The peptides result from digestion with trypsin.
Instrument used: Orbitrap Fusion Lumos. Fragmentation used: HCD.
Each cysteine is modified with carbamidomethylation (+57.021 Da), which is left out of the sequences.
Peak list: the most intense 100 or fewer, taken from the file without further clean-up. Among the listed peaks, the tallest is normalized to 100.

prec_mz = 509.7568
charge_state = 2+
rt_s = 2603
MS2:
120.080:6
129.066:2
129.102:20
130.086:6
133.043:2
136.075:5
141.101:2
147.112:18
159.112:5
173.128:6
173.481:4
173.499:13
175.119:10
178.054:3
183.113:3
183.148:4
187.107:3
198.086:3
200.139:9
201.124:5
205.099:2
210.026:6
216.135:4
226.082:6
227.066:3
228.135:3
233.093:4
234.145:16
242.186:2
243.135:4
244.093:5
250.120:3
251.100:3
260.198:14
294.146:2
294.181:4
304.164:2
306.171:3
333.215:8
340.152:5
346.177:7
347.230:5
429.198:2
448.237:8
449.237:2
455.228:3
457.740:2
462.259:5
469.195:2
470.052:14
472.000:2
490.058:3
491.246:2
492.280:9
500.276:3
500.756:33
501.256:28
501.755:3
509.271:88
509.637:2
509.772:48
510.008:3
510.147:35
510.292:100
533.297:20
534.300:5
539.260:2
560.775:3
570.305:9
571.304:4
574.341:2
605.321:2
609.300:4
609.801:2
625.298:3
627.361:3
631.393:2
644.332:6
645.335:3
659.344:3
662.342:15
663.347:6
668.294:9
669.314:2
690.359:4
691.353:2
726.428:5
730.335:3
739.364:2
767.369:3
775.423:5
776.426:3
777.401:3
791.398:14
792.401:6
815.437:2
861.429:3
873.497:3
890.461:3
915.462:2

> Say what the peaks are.
y1-H2O	129.102
y1-NH3	130.086
y1	147.112
y2-H2O	216.135
b2-H2O	226.082
b2-NH3	227.066
y2	234.145
b2	244.093
y3	333.215
b3-NH3	340.152
internal DLEA	429.198
y4	462.259
b4-NH3	469.195
p-H2O²⁺	500.756
p-H2O²⁺ 13C	501.256
p-H2O²⁺ 13C2	501.755
y5	533.297
y5 13C	534.300
y6-H2O	644.332
y6-H2O 13C	645.335
y6	662.342
y6 13C	663.347
b6-H2O	668.294
b7-H2O	767.369
y7	775.423
y7 13C	776.426
y8	890.461

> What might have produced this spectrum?
- QDLEAEVSK - almost certain, 99%
Another precursor seems to contribute: RNLADCLR (2+, m/z 509.27): y1 175.119, y3 448.237, b5 570.305, b6 730.335, y7 861.429